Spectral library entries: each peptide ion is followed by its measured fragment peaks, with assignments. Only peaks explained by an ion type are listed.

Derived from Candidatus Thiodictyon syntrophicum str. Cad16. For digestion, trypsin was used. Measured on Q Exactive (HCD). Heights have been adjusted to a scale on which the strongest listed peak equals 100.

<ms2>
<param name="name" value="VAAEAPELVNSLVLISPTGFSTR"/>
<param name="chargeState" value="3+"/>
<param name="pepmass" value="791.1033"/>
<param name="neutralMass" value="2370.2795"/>
<mzs>143.081 143.118 171.113 175.119 184.071 199.107 199.180 201.086 201.123 202.082 213.160 214.117 227.102 227.175 242.150 272.124 298.139 315.165 340.186 343.161 343.197 353.182 371.192 383.196 411.258 414.234 426.713 439.255 442.228 553.296 567.287 640.327 765.388 781.409 834.406 852.418 880.477 965.503 1063.535 1078.587 1081.549 1176.627 1177.654 1194.639 1293.697 1377.772 1491.823 1492.815</mzs>
<intensities>2 9 20 3 5 2 3 8 3 2 3 2 8 2 10 15 2 7 14 15 3 2 9 10 3 9 9 12 18 5 9 8 85 9 3 100 11 63 14 44 13 6 26 8 7 3 3 3</intensities>
<assignment>"internal-AA" "a2" "b2" "y1" "internal-NS-H2O" "internal-PT" "internal-LI-CO" "internal-AE" "internal-SL" "internal-NS" "internal-LV" "internal-VN" "internal-PE" "internal-LI" "b3" "internal-AAE" "internal-EAP" "internal-NSL" "internal-PEL" "internal-AAEA" "a4" "b4-H2O" "b4" "y7++" "internal-LISP" "a5" "y8++" "internal-PELV" "b5" "internal-PELVN" "y5" "internal-PELVNS" "y7" "b8" "y8-H2O" "y8" "b9" "y9" "b11-H2O" "y10" "b11" "b12-H2O" "y11" "b12" "b13" "y13" "y14" "y14 M+1"</assignment>
</ms2>
Match confidence: almost certain, 99%

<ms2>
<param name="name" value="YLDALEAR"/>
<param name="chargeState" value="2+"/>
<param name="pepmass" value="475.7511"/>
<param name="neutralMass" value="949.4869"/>
<mzs>136.076 158.093 175.119 187.071 246.156 249.159 277.154 300.155 358.173 375.199 392.180 488.282 559.319 657.318 674.346 787.429</mzs>
<intensities>100 2 6 2 30 61 5 4 3 6 6 7 37 4 97 17</intensities>
<assignment>"imm(Y)" "y1-NH3" "y1" "internal-DA" "y2" "a2" "b2" "internal-LDA" "y3-NH3" "y3" "b3" "y4" "y5" "y6-NH3" "y6" "y7"</assignment>
</ms2>
Match confidence: almost certain, 99%

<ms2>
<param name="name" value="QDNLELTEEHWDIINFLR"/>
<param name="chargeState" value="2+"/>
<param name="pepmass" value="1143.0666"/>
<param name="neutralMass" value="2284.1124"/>
<mzs>175.119 215.139 226.082 228.134 243.134 244.093 340.125 341.110 343.162 358.136 375.202 435.272 443.226 453.211 454.193 471.220 549.315 582.250 583.235 600.261 662.402 695.336 696.322 775.483 786.896 843.437 890.511 898.955 907.956 964.509 1021.526 1076.590 1134.061 1134.553 1191.532 1192.516 1209.538 1213.647 1342.695 1453.726 1471.738 1493.621 1510.648 1572.787 1606.706 1685.870 1814.903</mzs>
<intensities>13 4 3 10 4 14 5 28 3 22 3 11 6 3 14 6 32 12 21 6 24 3 10 43 4 11 36 3 4 4 19 50 52 100 9 4 4 53 35 4 35 10 4 49 5 37 24</intensities>
<assignment>"y1" "internal-LT" "b2-H2O" "internal-NL" "internal-LE" "b2" "b3-H2O" "b3-NH3" "internal-DNL" "b3" "internal-INF" "y3" "a4" "b4-H2O" "b4-NH3" "b4" "y4" "b5-H2O" "b5-NH3" "b5" "y5" "b6-H2O" "b6-NH3" "y6" "y12++" "y13++" "y7" "y14-H2O++" "y14++" "y15++" "y16++" "y8" "precursor-H2O++" "precursor-NH3++" "b10-H2O" "b10-NH3" "b10" "y9" "y10" "y11-H2O" "y11" "b12-NH3" "b12" "y12" "b13-NH3" "y13" "y14"</assignment>
</ms2>
Match confidence: almost certain, 99%

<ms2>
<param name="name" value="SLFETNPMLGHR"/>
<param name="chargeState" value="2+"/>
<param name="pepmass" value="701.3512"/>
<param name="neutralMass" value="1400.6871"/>
<mzs>120.081 158.093 173.128 175.119 201.123 249.123 277.118 369.198 482.281 601.292 710.376 824.421 925.464 1054.506 1201.581</mzs>
<intensities>51 4 51 29 30 11 48 27 13 9 100 47 82 34 32</intensities>
<assignment>"imm(F)" "y1-NH3" "a2" "y1" "b2" "internal-FE-CO" "internal-FE" "y3" "y4" "y10++" "y6" "y7" "y8" "y9" "y10"</assignment>
</ms2>
Match confidence: almost certain, 99%